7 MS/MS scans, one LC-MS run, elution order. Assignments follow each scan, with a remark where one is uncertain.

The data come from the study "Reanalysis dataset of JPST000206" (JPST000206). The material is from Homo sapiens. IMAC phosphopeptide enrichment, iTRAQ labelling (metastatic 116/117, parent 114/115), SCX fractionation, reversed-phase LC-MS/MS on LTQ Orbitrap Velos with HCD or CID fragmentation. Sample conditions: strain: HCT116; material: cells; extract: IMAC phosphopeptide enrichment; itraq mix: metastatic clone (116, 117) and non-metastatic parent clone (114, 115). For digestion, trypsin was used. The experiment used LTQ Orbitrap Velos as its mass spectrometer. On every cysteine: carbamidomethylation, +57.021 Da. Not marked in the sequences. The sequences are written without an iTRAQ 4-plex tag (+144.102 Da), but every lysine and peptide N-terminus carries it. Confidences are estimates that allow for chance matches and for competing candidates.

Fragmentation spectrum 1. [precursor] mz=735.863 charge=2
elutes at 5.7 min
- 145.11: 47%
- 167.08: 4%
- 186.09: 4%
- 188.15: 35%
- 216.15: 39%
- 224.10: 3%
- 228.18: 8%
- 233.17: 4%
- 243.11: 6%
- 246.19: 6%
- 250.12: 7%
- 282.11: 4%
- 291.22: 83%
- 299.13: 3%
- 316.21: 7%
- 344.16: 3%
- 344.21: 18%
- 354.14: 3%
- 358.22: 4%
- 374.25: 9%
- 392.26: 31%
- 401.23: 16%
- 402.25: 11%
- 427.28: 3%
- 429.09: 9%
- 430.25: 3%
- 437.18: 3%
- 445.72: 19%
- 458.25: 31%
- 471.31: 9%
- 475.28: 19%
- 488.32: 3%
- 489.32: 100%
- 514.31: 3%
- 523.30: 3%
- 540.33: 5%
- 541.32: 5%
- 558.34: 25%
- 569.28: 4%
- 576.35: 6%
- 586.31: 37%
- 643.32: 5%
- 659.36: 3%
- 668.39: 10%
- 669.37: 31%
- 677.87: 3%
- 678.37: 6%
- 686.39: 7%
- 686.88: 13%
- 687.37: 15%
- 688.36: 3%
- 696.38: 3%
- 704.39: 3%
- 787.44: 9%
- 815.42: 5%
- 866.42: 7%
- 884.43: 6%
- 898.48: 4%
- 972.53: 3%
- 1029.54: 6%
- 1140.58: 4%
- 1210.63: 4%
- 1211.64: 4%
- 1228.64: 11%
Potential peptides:
  AQGGQTQS[Phospho]PTK - 99%
Formula: C52[13C]6H100N17[15N]2O23P | Matched intensity: 69% | Protein: Adenylyl cyclase-associated protein 2 (CAP2, P40123)
Matched peaks:
- 145.11: 47% <cleaved tag>
- 167.08: 4% <?>
- 186.09: 4% <internal QG>
- 188.15: 35% <a1>
- 216.15: 39% <b1>
- 224.10: 3% <?>
- 228.18: 8% <?>
- 233.17: 4% <?>
- 243.11: 6% <internal QGG>
- 246.19: 6% <?>
- 250.12: 7% <?>
- 282.11: 4% <?>
- 291.22: 83% <y1>
- 299.13: 3% <?>
- 316.21: 7% <a2>
- 344.16: 3% <?>
- 344.21: 18% <b2>
- 354.14: 3% <?>
- 358.22: 4% <?>
- 374.25: 9% <y2-H2O>
- 392.26: 31% <y2>
- 401.23: 16% <b3>
- 402.25: 11% <?>
- 427.28: 3% <?>
- 429.09: 9% <?>
- 430.25: 3% <a4>
- 437.18: 3% <?>
- 445.72: 19% <?>
- 458.25: 31% <b4>
- 471.31: 9% <y3-H2O>
- 475.28: 19% <?>
- 488.32: 3% <?>
- 489.32: 100% <y3>
- 514.31: 3% <?>
- 523.30: 3% <?>
- 540.33: 5% <?>
- 541.32: 5% <?>
- 558.34: 25% <y4-H3PO4>
- 569.28: 4% <b5-NH3>
- 576.35: 6% <?>
- 586.31: 37% <b5>
- 643.32: 5% <?>
- 659.36: 3% <?>
- 668.39: 10% <?>
- 669.37: 31% <?>
- 677.87: 3% <?>
- 678.37: 6% <?>
- 686.39: 7% <y5-H3PO4>
- 686.88: 13% <precursor-H3PO4(2+)>
- 687.37: 15% <?>
- 688.36: 3% <?>
- 696.38: 3% <?>
- 704.39: 3% <?>
- 787.44: 9% <y6-H3PO4>
- 815.42: 5% <b7>
- 866.42: 7% <?>
- 884.43: 6% <b8-H3PO4>
- 898.48: 4% <?>
- 972.53: 3% <y8-H3PO4>
- 1029.54: 6% <y9-H3PO4>
- 1140.58: 4% <?>
- 1210.63: 4% <?>
- 1211.64: 4% <?>
- 1228.64: 11% <?>

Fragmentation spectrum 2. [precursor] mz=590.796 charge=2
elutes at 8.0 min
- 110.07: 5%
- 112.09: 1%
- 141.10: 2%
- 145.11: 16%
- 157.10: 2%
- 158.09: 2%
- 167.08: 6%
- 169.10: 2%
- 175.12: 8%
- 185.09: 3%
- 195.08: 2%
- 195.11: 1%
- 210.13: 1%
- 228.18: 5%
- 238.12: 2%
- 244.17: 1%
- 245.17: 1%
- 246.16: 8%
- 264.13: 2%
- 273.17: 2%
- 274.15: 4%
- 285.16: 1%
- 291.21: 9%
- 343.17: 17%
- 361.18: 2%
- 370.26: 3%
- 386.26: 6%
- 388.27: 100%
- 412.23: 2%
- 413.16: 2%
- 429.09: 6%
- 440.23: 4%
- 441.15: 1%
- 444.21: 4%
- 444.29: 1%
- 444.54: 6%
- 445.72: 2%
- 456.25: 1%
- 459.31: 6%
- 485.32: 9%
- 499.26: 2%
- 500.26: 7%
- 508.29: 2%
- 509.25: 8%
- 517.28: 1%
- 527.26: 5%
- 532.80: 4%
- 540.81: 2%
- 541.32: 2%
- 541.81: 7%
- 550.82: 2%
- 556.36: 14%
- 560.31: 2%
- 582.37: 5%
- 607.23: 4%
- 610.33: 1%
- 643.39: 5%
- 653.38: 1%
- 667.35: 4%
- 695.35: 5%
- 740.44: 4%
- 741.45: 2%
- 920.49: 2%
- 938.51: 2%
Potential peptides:
  TS[Phospho]ADPPPK - 85%
Formula: C43[13C]6H82N11[15N]2O18P | Matched intensity: 42% | Protein: Zinc finger protein 512B (ZNF512B, Q96KM6)
Matched peaks:
- 110.07: 5% <?>
- 112.09: 1% <?>
- 141.10: 2% <?>
- 145.11: 16% <?>
- 157.10: 2% <?>
- 158.09: 2% <?>
- 167.08: 6% <?>
- 169.10: 2% <?>
- 175.12: 8% <?>
- 185.09: 3% <?>
- 195.08: 2% <?>
- 195.11: 1% <internal PP>
- 210.13: 1% <?>
- 228.18: 5% <?>
- 238.12: 2% <?>
- 244.17: 1% <?>
- 245.17: 1% <?>
- 246.16: 8% <b1>
- 264.13: 2% <?>
- 273.17: 2% <?>
- 274.15: 4% <?>
- 285.16: 1% <?>
- 291.21: 9% <y1>
- 343.17: 17% <?>
- 361.18: 2% <?>
- 370.26: 3% <y2-H2O>
- 386.26: 6% <?>
- 388.27: 100% <y2>
- 412.23: 2% <?>
- 413.16: 2% <b2>
- 429.09: 6% <?>
- 440.23: 4% <?>
- 441.15: 1% <?>
- 444.21: 4% <?>
- 444.29: 1% <?>
- 444.54: 6% <?>
- 445.72: 2% <?>
- 456.25: 1% <?>
- 459.31: 6% <?>
- 485.32: 9% <y3>
- 499.26: 2% <?>
- 500.26: 7% <?>
- 508.29: 2% <?>
- 509.25: 8% <?>
- 517.28: 1% <?>
- 527.26: 5% <?>
- 532.80: 4% <?>
- 540.81: 2% <?>
- 541.32: 2% <?>
- 541.81: 7% <precursor-H3PO4(2+)>
- 550.82: 2% <?>
- 556.36: 14% <?>
- 560.31: 2% <?>
- 582.37: 5% <y4>
- 607.23: 4% <?>
- 610.33: 1% <?>
- 643.39: 5% <?>
- 653.38: 1% <?>
- 667.35: 4% <?>
- 695.35: 5% <b6-H3PO4>
- 740.44: 4% <?>
- 741.45: 2% <?>
- 920.49: 2% <?>
- 938.51: 2% <?>

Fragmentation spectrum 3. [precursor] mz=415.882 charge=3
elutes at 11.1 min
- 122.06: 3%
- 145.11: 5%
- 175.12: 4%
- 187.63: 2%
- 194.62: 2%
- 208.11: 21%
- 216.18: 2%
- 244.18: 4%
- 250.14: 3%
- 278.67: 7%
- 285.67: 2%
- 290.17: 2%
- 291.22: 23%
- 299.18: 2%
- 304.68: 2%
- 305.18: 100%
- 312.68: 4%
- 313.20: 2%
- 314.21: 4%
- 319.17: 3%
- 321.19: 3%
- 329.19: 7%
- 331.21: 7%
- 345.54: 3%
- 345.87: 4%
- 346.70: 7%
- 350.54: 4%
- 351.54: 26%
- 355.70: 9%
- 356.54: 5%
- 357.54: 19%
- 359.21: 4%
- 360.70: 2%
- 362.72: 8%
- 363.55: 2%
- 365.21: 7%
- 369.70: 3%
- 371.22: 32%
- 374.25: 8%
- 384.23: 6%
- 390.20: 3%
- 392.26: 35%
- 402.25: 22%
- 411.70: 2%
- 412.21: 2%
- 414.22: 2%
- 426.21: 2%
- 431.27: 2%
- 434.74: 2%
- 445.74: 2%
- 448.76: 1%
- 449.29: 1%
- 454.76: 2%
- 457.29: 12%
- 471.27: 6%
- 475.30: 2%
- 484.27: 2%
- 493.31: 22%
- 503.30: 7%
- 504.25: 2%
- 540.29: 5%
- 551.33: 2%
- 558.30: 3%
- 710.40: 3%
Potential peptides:
  VSASS[Phospho]PTTK - 60%
  VSAS[Phospho]SPTTK - 40%
Too few site-determining ions to place the modification firmly.
Protein: PHD finger protein 20 (PHF20, Q9BVI0)
Matched peaks (best match):
- 122.06: 3% <?>
- 145.11: 5% <cleaved tag>
- 175.12: 4% <?>
- 187.63: 2% <y2-H2O(2+)>
- 194.62: 2% <?>
- 208.11: 21% <?>
- 216.18: 2% <a1>
- 244.18: 4% <b1>
- 250.14: 3% <?>
- 278.67: 7% <?>
- 285.67: 2% <?>
- 290.17: 2% <?>
- 291.22: 23% <y1>
- 299.18: 2% <?>
- 304.68: 2% <?>
- 305.18: 100% <?>
- 312.68: 4% <?>
- 313.20: 2% <b2-H2O>
- 314.21: 4% <?>
- 319.17: 3% <?>
- 321.19: 3% <?>
- 329.19: 7% <?>
- 331.21: 7% <b2>
- 345.54: 3% <?>
- 345.87: 4% <?>
- 346.70: 7% <?>
- 350.54: 4% <?>
- 351.54: 26% <?>
- 355.70: 9% <?>
- 356.54: 5% <?>
- 357.54: 19% <?>
- 359.21: 4% <?>
- 360.70: 2% <?>
- 362.72: 8% <?>
- 363.55: 2% <?>
- 365.21: 7% <?>
- 369.70: 3% <?>
- 371.22: 32% <?>
- 374.25: 8% <a3>
- 384.23: 6% <?>
- 390.20: 3% <?>
- 392.26: 35% <y2>
- 402.25: 22% <b3>
- 411.70: 2% <?>
- 412.21: 2% <?>
- 414.22: 2% <?>
- 426.21: 2% <?>
- 431.27: 2% <?>
- 434.74: 2% <?>
- 445.74: 2% <?>
- 448.76: 1% <?>
- 449.29: 1% <?>
- 454.76: 2% <?>
- 457.29: 12% <?>
- 471.27: 6% <b4-H2O>
- 475.30: 2% <y3-H2O>
- 484.27: 2% <?>
- 493.31: 22% <y3>
- 503.30: 7% <?>
- 504.25: 2% <?>
- 540.29: 5% <?>
- 551.33: 2% <?>
- 558.30: 3% <b5-H3PO4>
- 710.40: 3% <?>

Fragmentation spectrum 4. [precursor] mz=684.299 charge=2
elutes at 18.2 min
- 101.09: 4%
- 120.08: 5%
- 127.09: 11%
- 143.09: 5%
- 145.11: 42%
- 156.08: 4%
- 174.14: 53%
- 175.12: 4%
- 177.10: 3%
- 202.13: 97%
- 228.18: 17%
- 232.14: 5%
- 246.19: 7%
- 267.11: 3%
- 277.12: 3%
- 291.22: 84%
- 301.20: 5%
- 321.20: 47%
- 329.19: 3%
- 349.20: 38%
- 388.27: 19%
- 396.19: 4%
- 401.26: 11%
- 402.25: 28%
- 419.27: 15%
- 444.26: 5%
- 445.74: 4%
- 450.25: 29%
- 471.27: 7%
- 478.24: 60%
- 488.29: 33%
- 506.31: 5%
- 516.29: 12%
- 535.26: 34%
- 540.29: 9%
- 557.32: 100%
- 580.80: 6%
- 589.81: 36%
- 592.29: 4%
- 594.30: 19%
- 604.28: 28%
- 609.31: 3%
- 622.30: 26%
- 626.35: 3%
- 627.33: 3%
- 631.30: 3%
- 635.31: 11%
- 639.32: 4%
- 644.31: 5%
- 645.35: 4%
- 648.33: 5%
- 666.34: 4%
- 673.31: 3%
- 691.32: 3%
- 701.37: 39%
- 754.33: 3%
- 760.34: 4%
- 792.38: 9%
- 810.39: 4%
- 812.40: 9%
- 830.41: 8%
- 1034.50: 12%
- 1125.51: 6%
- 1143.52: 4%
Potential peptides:
  GFEGS[Phospho]CSQK - 70%
  GFEGSCS[Phospho]QK - 25%
Too few site-determining ions to place the modification firmly.
Protein: 17S U2 SnRNP complex component HTATSF1 (HTATSF1, O43719)
Matched peaks (best match):
- 101.09: 4% <?>
- 120.08: 5% <F immonium>
- 127.09: 11% <?>
- 143.09: 5% <?>
- 145.11: 42% <cleaved tag>
- 156.08: 4% <?>
- 174.14: 53% <a1>
- 175.12: 4% <?>
- 177.10: 3% <?>
- 202.13: 97% <b1>
- 228.18: 17% <?>
- 232.14: 5% <?>
- 246.19: 7% <?>
- 267.11: 3% <?>
- 277.12: 3% <internal FE>
- 291.22: 84% <y1>
- 301.20: 5% <?>
- 321.20: 47% <a2>
- 329.19: 3% <?>
- 349.20: 38% <b2>
- 388.27: 19% <?>
- 396.19: 4% <?>
- 401.26: 11% <y2-H2O>
- 402.25: 28% <y2-NH3>
- 419.27: 15% <y2>
- 444.26: 5% <?>
- 445.74: 4% <?>
- 450.25: 29% <a3>
- 471.27: 7% <?>
- 478.24: 60% <b3>
- 488.29: 33% <y3-H2O>
- 506.31: 5% <y3>
- 516.29: 12% <?>
- 535.26: 34% <b4>
- 540.29: 9% <?>
- 557.32: 100% <?>
- 580.80: 6% <?>
- 589.81: 36% <?>
- 592.29: 4% <?>
- 594.30: 19% <?>
- 604.28: 28% <b5-H3PO4>
- 609.31: 3% <?>
- 622.30: 26% <?>
- 626.35: 3% <?>
- 627.33: 3% <?>
- 631.30: 3% <?>
- 635.31: 11% <precursor-H3PO4(2+)>
- 639.32: 4% <?>
- 644.31: 5% <?>
- 645.35: 4% <?>
- 648.33: 5% <y4-H2O>
- 666.34: 4% <y4>
- 673.31: 3% <?>
- 691.32: 3% <?>
- 701.37: 39% <?>
- 754.33: 3% <?>
- 760.34: 4% <?>
- 792.38: 9% <y6-H3PO4>
- 810.39: 4% <?>
- 812.40: 9% <?>
- 830.41: 8% <?>
- 1034.50: 12% <?>
- 1125.51: 6% <?>
- 1143.52: 4% <?>

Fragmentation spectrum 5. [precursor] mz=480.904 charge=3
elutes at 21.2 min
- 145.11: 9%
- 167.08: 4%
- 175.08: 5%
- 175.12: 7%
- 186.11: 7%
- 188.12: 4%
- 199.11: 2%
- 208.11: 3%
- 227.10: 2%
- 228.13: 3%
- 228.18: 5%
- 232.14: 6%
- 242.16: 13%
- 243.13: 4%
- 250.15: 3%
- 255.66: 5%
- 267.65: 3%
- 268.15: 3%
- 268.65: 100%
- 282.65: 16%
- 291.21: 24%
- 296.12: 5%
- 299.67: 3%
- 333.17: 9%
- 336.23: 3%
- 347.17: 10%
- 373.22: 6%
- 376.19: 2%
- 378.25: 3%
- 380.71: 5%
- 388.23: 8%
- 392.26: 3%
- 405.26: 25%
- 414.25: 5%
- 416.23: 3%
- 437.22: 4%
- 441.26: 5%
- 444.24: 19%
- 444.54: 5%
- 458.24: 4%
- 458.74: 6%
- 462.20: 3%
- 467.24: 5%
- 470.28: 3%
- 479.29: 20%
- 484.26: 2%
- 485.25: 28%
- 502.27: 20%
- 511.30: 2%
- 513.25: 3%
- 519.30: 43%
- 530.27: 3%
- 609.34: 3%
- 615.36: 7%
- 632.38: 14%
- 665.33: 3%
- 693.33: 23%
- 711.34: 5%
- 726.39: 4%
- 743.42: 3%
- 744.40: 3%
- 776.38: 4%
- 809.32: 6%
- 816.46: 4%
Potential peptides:
  SPSS[Phospho]PELNNK - 95%
Formula: C52[13C]6H98N15[15N]2O23P | Matched intensity: 36% | Protein: Serine/arginine repetitive matrix protein 2 (SRRM2, Q9UQ35)
Matched peaks:
- 145.11: 9% <cleaved tag>
- 167.08: 4% <?>
- 175.08: 5% <?>
- 175.12: 7% <?>
- 186.11: 7% <?>
- 188.12: 4% <?>
- 199.11: 2% <?>
- 208.11: 3% <?>
- 227.10: 2% <?>
- 228.13: 3% <?>
- 228.18: 5% <?>
- 232.14: 6% <b1>
- 242.16: 13% <?>
- 243.13: 4% <?>
- 250.15: 3% <?>
- 255.66: 5% <?>
- 267.65: 3% <?>
- 268.15: 3% <?>
- 268.65: 100% <?>
- 282.65: 16% <?>
- 291.21: 24% <y1>
- 296.12: 5% <?>
- 299.67: 3% <?>
- 333.17: 9% <?>
- 336.23: 3% <?>
- 347.17: 10% <?>
- 373.22: 6% <?>
- 376.19: 2% <?>
- 378.25: 3% <?>
- 380.71: 5% <?>
- 388.23: 8% <a3>
- 392.26: 3% <?>
- 405.26: 25% <y2>
- 414.25: 5% <?>
- 416.23: 3% <b3>
- 437.22: 4% <?>
- 441.26: 5% <?>
- 444.24: 19% <?>
- 444.54: 5% <?>
- 458.24: 4% <?>
- 458.74: 6% <?>
- 462.20: 3% <?>
- 467.24: 5% <?>
- 470.28: 3% <?>
- 479.29: 20% <?>
- 484.26: 2% <?>
- 485.25: 28% <b4-H3PO4>
- 502.27: 20% <y3-NH3>
- 511.30: 2% <?>
- 513.25: 3% <?>
- 519.30: 43% <y3>
- 530.27: 3% <?>
- 609.34: 3% <?>
- 615.36: 7% <y4-NH3>
- 632.38: 14% <y4>
- 665.33: 3% <?>
- 693.33: 23% <?>
- 711.34: 5% <b6-H3PO4>
- 726.39: 4% <?>
- 743.42: 3% <y5-H2O>
- 744.40: 3% <y5-NH3>
- 776.38: 4% <?>
- 809.32: 6% <b6>
- 816.46: 4% <?>

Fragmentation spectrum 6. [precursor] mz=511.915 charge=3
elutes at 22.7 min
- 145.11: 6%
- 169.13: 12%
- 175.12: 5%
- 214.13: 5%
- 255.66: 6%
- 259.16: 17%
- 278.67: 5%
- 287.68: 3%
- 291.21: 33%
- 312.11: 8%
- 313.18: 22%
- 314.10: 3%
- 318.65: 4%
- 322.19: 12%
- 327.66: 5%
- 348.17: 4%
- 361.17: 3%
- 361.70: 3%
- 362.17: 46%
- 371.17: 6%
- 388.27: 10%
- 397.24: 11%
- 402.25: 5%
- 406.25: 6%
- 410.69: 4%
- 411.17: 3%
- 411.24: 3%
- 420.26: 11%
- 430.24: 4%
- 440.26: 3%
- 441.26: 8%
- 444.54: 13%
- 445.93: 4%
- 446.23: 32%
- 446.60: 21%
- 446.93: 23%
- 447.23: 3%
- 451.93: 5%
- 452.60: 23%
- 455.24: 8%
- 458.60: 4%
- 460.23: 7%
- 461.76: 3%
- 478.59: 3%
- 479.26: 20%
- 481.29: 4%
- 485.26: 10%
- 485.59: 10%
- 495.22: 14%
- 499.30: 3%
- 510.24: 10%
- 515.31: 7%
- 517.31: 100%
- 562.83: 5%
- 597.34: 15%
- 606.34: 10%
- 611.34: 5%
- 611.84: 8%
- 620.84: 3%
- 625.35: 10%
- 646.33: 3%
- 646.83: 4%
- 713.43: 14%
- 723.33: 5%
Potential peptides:
  S[Phospho]VSRS[Phospho]PVPEK - 98%
Formula: C54[13C]6H106N16[15N]2O24P2 | Matched intensity: 43% | Protein: Serine/arginine-rich splicing factor 5 (SRSF5, Q13243)
Matched peaks:
- 145.11: 6% <cleaved tag>
- 169.13: 12% <?>
- 175.12: 5% <?>
- 214.13: 5% <?>
- 255.66: 6% <?>
- 259.16: 17% <y3(2+)>
- 278.67: 5% <b4-H3PO4(2+)>
- 287.68: 3% <?>
- 291.21: 33% <y1>
- 312.11: 8% <b1>
- 313.18: 22% <?>
- 314.10: 3% <?>
- 318.65: 4% <b4-H2O(2+)>
- 322.19: 12% <?>
- 327.66: 5% <b4(2+)>
- 348.17: 4% <?>
- 361.17: 3% <?>
- 361.70: 3% <?>
- 362.17: 46% <b5-H3PO4(2+)>
- 371.17: 6% <?>
- 388.27: 10% <?>
- 397.24: 11% <?>
- 402.25: 5% <y2-H2O>
- 406.25: 6% <?>
- 410.69: 4% <b6-H3PO4(2+)>
- 411.17: 3% <?>
- 411.24: 3% <?>
- 420.26: 11% <y2>
- 430.24: 4% <?>
- 440.26: 3% <?>
- 441.26: 8% <?>
- 444.54: 13% <?>
- 445.93: 4% <?>
- 446.23: 32% <?>
- 446.60: 21% <?>
- 446.93: 23% <?>
- 447.23: 3% <?>
- 451.93: 5% <?>
- 452.60: 23% <?>
- 455.24: 8% <?>
- 458.60: 4% <?>
- 460.23: 7% <b7-H3PO4(2+)>
- 461.76: 3% <?>
- 478.59: 3% <?>
- 479.26: 20% <precursor-H3PO4(3+)>
- 481.29: 4% <?>
- 485.26: 10% <?>
- 485.59: 10% <?>
- 495.22: 14% <?>
- 499.30: 3% <y3-H2O>
- 510.24: 10% <?>
- 515.31: 7% <?>
- 517.31: 100% <y3>
- 562.83: 5% <y9-H3PO4(2+)>
- 597.34: 15% <?>
- 606.34: 10% <?>
- 611.34: 5% <?>
- 611.84: 8% <?>
- 620.84: 3% <?>
- 625.35: 10% <?>
- 646.33: 3% <?>
- 646.83: 4% <?>
- 713.43: 14% <y5>
- 723.33: 5% <b5-H3PO4>

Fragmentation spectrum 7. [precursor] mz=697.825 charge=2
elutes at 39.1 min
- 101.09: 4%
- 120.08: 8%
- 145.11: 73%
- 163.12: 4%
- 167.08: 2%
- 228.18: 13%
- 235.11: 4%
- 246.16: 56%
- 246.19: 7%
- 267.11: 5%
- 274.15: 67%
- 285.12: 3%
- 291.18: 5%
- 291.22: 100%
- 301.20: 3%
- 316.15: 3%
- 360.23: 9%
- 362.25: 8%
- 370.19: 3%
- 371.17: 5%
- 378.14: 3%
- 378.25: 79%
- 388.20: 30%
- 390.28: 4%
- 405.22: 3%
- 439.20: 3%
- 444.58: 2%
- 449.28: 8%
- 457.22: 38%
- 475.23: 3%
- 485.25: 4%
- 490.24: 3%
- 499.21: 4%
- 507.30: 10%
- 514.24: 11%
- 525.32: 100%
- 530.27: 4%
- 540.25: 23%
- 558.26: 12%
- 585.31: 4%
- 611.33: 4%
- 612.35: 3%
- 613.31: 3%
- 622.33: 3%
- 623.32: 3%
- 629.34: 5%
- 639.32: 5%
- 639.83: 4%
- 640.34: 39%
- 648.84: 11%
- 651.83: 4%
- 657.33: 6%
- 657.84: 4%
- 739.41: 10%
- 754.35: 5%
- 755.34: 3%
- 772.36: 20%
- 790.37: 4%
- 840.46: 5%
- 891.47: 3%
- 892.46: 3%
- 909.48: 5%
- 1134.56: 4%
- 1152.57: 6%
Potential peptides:
  ENS[Phospho]TVDFSK - 85%
  ENST[Phospho]VDFSK - 15%
Too few site-determining ions to place the modification firmly.
Formula: C51[13C]6H92N13[15N]2O23P | Matched intensity: 77%
Matched peaks (best match):
- 101.09: 4% <?>
- 120.08: 8% <F immonium>
- 145.11: 73% <cleaved tag>
- 163.12: 4% <?>
- 167.08: 2% <?>
- 228.18: 13% <?>
- 235.11: 4% <internal FS>
- 246.16: 56% <a1>
- 246.19: 7% <?>
- 267.11: 5% <?>
- 274.15: 67% <b1>
- 285.12: 3% <?>
- 291.18: 5% <?>
- 291.22: 100% <y1>
- 301.20: 3% <?>
- 316.15: 3% <internal TVD>
- 360.23: 9% <?>
- 362.25: 8% <?>
- 370.19: 3% <b2-H2O>
- 371.17: 5% <b2-NH3>
- 378.14: 3% <?>
- 378.25: 79% <y2>
- 388.20: 30% <b2>
- 390.28: 4% <?>
- 405.22: 3% <?>
- 439.20: 3% <?>
- 444.58: 2% <?>
- 449.28: 8% <?>
- 457.22: 38% <b3-H3PO4>
- 475.23: 3% <?>
- 485.25: 4% <?>
- 490.24: 3% <?>
- 499.21: 4% <?>
- 507.30: 10% <y3-H2O>
- 514.24: 11% <?>
- 525.32: 100% <y3>
- 530.27: 4% <?>
- 540.25: 23% <?>
- 558.26: 12% <b4-H3PO4>
- 585.31: 4% <?>
- 611.33: 4% <?>
- 612.35: 3% <?>
- 613.31: 3% <?>
- 622.33: 3% <y4-H2O>
- 623.32: 3% <y4-NH3>
- 629.34: 5% <?>
- 639.32: 5% <?>
- 639.83: 4% <?>
- 640.34: 39% <y4>
- 648.84: 11% <precursor-H3PO4(2+)>
- 651.83: 4% <?>
- 657.33: 6% <b5-H3PO4>
- 657.84: 4% <?>
- 739.41: 10% <y5>
- 754.35: 5% <?>
- 755.34: 3% <?>
- 772.36: 20% <b6-H3PO4>
- 790.37: 4% <?>
- 840.46: 5% <y6>
- 891.47: 3% <?>
- 892.46: 3% <?>
- 909.48: 5% <y7-H3PO4>
- 1134.56: 4% <?>
- 1152.57: 6% <?>